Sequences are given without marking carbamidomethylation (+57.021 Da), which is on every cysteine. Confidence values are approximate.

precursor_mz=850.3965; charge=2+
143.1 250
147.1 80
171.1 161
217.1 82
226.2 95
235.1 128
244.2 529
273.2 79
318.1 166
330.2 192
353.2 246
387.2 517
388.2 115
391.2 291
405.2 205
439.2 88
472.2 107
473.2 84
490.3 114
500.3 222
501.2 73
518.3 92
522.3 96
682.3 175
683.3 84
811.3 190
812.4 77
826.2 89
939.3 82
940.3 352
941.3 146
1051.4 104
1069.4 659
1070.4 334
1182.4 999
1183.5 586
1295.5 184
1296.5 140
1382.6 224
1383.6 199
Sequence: GIM[Oxidation]SILEEECMFPK
Estimated confidence: 0.90
Molecular formula: C73H118N16O24S3 | Monoisotopic mass: 1698.7667 Da | Bonds covered: 12 of 13 | Precursor neutral mass: 1698.778 Da | Stretches of unproven order: G1-I2
Annotated peaks: 147.1 -> y1 | 244.2 -> y2 | 391.2 -> y3 | 522.3 -> y4 | 682.3 -> y5 | 811.3 -> y6 | 940.3 -> y7 | 1069.4 -> y8 | 1182.4 -> y9 | 1295.5 -> y10 | 1382.6 -> y11 | 171.1 -> b2 | 318.1 -> b3 | 405.2 -> b4 | 518.3 -> b5 | 226.2 -> y2-H2O | 1051.4 -> y8-H2O | 387.2 -> b4-H2O | 500.3 -> b5-H2O | 143.1 -> a2 | 490.3 -> a5 | 388.2 -> b4-H2O M+1 | 683.3 -> y5 M+1 | 812.4 -> y6 M+1 | 941.3 -> y7 M+1 | 1070.4 -> y8 M+1 | 1183.5 -> y9 M+1 | 1296.5 -> y10 M+1 | 1383.6 -> y11 M+1

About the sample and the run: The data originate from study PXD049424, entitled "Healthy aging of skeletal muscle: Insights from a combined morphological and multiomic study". The biological material was derived from Homo sapiens. Peptides were generated by digestion with trypsin. Spectra from Orbitrap Fusion Lumos, fragmentation method HCD. Fragment tolerance: 0.5 m/z.